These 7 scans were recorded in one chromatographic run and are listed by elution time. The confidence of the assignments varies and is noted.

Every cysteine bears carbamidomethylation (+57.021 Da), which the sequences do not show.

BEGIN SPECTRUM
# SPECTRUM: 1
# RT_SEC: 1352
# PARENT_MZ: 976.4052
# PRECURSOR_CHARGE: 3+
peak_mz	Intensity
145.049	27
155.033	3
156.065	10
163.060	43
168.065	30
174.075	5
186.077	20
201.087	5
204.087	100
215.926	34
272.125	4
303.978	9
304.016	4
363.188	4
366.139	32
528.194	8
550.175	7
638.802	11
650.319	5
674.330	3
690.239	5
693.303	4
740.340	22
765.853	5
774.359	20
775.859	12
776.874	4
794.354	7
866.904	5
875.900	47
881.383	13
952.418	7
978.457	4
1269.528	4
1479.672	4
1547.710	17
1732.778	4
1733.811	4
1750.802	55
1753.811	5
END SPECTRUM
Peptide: AEAPLN[Glycan:HexNAc2Hex6]ASTSDQSEK as its M+1 isotope
Match confidence: high
Runners-up: none found
Modified residues: an N-glycan of composition HexNAc2Hex6 on N6; Chemical formula: C114H188N20O68; Calculated monoisotopic mass: 2925.1868 Da
Interpreted peaks:
204.087: ox HexNAc
1750.802: Y1
875.900: Y1(2+)
366.139: ox HexHexNAc
168.065: ox HexNAc-2H2O
186.077: ox HexNAc-H2O
774.359: Y0(2+)
1547.710: Y0
881.383: y8
638.802: y12(2+)
528.194: ox Hex2HexNAc
794.354: y7
952.418: y9
201.087: b2
650.319: b7-NH3
272.125: b3
363.188: y3
693.303: y6
674.330: y13(2+)

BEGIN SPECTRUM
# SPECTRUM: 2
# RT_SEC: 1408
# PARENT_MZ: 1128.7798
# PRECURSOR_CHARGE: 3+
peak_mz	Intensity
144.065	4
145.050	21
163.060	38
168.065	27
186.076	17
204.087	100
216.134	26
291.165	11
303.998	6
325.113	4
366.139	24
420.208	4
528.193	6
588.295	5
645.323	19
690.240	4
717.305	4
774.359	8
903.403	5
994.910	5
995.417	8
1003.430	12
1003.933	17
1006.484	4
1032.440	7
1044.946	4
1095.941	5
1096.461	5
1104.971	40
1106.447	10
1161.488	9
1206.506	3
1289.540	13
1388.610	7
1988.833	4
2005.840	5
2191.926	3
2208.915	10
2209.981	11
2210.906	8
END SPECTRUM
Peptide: EN[Glycan:HexNAc2Hex6]GTDTVQEEEEGPAEGSK
Match confidence: high
Runners-up: none found
Modified residues: an N-glycan of composition HexNAc2Hex6 on N2; Chemical formula: C131H210N24O79; Calculated monoisotopic mass: 3383.3153 Da
Interpreted peaks:
204.087: ox HexNAc
1104.971: Y1(2+)
168.065: ox HexNAc-2H2O
216.134: y2-H2O
366.139: ox HexHexNAc
645.323: y7
186.076: ox HexNAc-H2O
1003.933: Y0(2+) iso1
1289.540: y12
1003.430: Y0(2+)
291.165: y3
2208.915: Y1
1161.488: y11
774.359: y8
1032.440: y10
1388.610: y13
528.193: ox Hex2HexNAc
903.403: y9
588.295: y6
2005.840: Y0
144.065: ox HexNAc fragment
717.305: b7
420.208: y4
1206.506: Y2(2+)

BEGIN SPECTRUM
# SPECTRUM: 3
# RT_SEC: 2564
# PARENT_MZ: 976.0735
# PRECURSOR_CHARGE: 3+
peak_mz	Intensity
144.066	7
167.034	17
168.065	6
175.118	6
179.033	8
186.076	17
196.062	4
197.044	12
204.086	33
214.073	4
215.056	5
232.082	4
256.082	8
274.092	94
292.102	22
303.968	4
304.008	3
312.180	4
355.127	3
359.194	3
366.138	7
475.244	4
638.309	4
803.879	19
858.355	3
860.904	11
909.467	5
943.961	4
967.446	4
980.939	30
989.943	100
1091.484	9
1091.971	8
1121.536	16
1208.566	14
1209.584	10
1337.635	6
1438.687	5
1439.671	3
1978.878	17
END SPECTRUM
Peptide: EENPATESPDTGLYYHR plus O-linked sugar of composition HexNAc1Hex1NeuAc2 (+947.323 Da), site not determined
Match confidence: high
Runners-up: none found
Interpreted peaks:
989.943: Y0(2+)
274.092: ox NeuAc-H2O
204.086: ox HexNAc
292.102: ox NeuAc
803.879: y14(2+)
1978.878: Y0
186.076: ox HexNAc-H2O
1121.536: y9
1208.566: y10
860.904: y15(2+)
1091.484: Y1(2+)
144.066: ox HexNAc fragment
366.138: ox HexHexNAc
175.118: y1
168.065: ox HexNAc-2H2O
1337.635: y11
1438.687: y12
909.467: y7
475.244: y3
638.309: y4
312.180: y2
355.127: b3-H2O
858.355: b8

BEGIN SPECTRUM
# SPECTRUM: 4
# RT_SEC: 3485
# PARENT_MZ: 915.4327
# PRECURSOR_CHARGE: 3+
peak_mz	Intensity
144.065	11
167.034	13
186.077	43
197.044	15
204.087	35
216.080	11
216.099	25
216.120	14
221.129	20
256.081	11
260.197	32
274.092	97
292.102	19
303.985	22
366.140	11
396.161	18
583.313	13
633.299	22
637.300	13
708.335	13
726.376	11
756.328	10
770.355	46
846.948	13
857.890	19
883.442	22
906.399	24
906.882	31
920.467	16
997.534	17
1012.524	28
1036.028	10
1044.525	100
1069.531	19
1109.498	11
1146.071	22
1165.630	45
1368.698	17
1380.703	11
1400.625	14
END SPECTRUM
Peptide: no reliable match

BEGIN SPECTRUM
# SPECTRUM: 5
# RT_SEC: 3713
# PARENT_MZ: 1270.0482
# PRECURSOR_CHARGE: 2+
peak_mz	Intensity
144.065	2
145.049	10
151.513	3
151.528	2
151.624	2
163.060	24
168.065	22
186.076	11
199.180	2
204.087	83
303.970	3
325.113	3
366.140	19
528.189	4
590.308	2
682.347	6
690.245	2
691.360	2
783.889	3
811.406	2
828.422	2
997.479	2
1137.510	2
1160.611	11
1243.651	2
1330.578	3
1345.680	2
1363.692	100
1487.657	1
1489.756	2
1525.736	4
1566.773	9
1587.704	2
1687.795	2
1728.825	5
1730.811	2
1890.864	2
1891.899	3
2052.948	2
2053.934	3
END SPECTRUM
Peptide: IIN[Glycan:HexNAc2Hex6]ETWAWK
Match confidence: high
Runners-up: none found
Modified residues: an N-glycan of composition HexNAc2Hex6 on N3; Chemical formula: C108H167N15O54; Calculated monoisotopic mass: 2538.0783 Da
Interpreted peaks:
1363.692: Y1
204.087: ox HexNAc
168.065: ox HexNAc-2H2O
366.140: ox HexHexNAc
186.076: ox HexNAc-H2O
1160.611: Y0
1566.773: Y2
682.347: Y1(2+)
1728.825: Y3
528.189: ox Hex2HexNAc
2053.934: Y5 iso1
783.889: Y2(2+)
1890.864: Y4
590.308: y4
828.422: b7
691.360: y5
199.180: a2
144.065: ox HexNAc fragment
2052.948: Y5
811.406: b7-NH3
997.479: b8-NH3

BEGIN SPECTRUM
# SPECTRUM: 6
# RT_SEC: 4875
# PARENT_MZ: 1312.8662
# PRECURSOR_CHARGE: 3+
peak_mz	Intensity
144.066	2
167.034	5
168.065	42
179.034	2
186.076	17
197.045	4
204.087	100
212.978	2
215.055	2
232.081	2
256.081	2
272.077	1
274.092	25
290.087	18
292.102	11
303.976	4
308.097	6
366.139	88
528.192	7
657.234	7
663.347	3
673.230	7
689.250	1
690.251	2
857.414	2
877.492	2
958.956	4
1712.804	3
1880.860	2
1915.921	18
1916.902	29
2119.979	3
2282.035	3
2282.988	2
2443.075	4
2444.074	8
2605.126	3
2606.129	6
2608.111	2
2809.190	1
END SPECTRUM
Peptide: none found

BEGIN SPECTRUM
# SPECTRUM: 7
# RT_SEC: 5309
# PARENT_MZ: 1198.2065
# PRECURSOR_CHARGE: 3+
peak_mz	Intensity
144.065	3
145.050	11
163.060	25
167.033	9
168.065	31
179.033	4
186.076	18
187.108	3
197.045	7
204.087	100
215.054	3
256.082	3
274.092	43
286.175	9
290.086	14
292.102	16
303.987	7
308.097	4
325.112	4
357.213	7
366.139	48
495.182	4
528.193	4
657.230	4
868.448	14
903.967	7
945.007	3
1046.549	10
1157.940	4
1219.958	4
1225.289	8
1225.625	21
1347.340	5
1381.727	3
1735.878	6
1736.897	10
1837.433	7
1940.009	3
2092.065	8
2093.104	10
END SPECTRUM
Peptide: none found

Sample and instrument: The biological material was derived from Bos taurus. Recorded for this sample: material: testes parenchyma. The sample was digested using trypsin. Instrument used: Q Exactive. Fragmentation used: HCD.